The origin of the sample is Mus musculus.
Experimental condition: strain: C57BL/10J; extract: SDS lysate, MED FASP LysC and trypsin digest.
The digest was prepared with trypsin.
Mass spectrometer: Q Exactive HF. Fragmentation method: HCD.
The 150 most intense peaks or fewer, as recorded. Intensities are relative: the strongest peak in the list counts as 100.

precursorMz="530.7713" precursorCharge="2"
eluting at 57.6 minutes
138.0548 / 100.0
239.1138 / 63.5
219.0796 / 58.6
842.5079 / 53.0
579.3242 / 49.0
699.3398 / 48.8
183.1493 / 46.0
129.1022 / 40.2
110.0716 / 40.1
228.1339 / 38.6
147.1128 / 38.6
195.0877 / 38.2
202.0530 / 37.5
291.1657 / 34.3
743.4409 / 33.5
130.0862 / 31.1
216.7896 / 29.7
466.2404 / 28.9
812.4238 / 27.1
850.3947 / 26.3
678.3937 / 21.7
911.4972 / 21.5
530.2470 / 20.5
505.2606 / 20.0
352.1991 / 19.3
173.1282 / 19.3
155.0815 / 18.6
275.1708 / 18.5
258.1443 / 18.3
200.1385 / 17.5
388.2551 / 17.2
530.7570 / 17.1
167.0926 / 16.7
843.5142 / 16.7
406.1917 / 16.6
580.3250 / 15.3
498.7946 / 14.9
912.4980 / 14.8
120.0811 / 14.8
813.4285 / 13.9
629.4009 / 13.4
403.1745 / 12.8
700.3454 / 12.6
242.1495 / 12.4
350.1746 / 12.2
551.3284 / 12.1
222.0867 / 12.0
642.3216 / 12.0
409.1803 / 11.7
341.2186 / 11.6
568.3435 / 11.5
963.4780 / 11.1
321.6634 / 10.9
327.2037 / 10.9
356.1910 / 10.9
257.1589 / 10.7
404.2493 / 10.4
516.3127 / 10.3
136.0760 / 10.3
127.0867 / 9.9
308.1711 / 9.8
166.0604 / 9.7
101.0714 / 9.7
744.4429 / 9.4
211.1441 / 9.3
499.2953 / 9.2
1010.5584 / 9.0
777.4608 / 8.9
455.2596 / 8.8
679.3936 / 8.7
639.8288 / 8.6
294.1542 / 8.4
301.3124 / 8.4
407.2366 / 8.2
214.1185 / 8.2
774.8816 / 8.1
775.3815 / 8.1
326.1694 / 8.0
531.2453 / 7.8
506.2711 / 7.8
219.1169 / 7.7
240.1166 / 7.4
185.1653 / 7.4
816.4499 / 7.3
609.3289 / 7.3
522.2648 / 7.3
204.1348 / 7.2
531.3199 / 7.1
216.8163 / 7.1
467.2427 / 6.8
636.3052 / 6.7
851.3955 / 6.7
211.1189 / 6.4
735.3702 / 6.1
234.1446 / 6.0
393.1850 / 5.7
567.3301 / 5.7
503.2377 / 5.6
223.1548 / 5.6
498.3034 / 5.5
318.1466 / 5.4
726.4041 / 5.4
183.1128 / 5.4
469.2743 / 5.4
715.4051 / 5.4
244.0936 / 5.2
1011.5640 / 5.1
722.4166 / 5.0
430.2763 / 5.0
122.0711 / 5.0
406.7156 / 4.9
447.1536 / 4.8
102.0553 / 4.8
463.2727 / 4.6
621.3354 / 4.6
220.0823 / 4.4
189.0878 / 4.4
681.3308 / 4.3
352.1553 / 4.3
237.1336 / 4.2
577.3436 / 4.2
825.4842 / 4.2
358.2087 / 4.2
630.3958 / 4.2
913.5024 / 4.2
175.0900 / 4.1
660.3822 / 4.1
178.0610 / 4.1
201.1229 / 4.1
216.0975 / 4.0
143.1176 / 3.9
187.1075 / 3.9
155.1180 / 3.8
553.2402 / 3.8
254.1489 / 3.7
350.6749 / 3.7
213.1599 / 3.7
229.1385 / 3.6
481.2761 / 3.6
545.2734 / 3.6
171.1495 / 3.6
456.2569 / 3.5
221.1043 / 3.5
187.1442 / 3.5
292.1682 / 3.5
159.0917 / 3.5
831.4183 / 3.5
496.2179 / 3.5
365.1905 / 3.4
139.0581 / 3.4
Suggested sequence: PIDVCEIGSK
How sure: 0.99
PTMs: none
Calculated monoisotopic mass: 1059.5270 Da
Error: +0.9 ppm
Explained intensity: 16%
Backbone bonds with an ion: 8 of 9
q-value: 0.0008
Precursor neutral mass: 1059.528 Da
Specificity: one end was not made by the enzyme
Interpreted peaks:
Imm-E: 102.06
y1-H2O: 129.10
y1-NH3: 130.09
y1: 147.11
a2: 183.15
b2: 211.14
y2: 234.14
y5-H2O++: 258.14
y3: 291.17
y3 iso1: 292.17
b3: 326.17
y4: 404.25
y6: 636.31
y7: 735.37
y8: 850.39
y8 iso1: 851.40
y9: 963.48